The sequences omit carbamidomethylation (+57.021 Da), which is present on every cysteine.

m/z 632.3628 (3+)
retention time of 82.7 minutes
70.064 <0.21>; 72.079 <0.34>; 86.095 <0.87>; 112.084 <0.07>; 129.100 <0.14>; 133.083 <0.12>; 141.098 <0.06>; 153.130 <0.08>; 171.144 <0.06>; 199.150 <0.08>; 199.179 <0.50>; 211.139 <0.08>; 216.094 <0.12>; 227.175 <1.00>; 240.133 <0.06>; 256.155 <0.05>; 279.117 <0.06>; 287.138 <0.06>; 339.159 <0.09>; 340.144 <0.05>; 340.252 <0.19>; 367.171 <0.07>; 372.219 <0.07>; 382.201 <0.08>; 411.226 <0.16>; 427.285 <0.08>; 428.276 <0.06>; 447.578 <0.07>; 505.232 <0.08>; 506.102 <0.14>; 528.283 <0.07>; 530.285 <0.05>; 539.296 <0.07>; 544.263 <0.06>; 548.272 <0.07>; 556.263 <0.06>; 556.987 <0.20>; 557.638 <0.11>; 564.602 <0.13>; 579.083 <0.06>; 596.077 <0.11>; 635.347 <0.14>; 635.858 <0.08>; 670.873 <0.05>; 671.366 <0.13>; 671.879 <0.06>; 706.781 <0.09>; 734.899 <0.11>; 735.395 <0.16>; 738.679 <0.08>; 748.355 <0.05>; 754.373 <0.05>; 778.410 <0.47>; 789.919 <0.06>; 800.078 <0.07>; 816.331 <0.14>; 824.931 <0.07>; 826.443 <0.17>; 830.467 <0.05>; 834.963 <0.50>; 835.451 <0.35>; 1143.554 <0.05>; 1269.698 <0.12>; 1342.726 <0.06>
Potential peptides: {"LILSGAAPLSTHVEAFLR": "strong, 90%"}
Modified residues: none
Elemental formula: C87H143N23O24
Calculated mass: 1894.0676 Da
Precursor mass error: -0.6 ppm
Intensity explained: 53%
Protein match: Long-chain-fatty-acid--CoA ligase (L484_001530, W9QCV7)
Measured neutral mass: 1894.067 Da
Order not shown by the fragments: G5-A6, P8-L9, S10-V13, E14-R18
Peaks accounted for: y5 (635.347), y9^2+ (530.285), y11 (1269.698), y12^2+ (670.873), y14^2+ (734.899), y15^2+ (778.410), y16^2+ (834.963), b2 (227.175), b4 (427.285), y16-NH3^2+ (826.443), a2 (199.179), internal AAP (240.133), imm(P) (70.064), imm(V) (72.079), imm(L/I) (86.095), y14^2+ isotope (735.395)

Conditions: Material from Morus alba was analysed. Sample conditions: material: suspension culture cells; extract: total protein, phenol extraction, tryptic digest; time: 48 h. Cleaved with trypsin. Fragment spectra were generated by CID and measured on 6550 iFunnel Q-TOF LC/MS.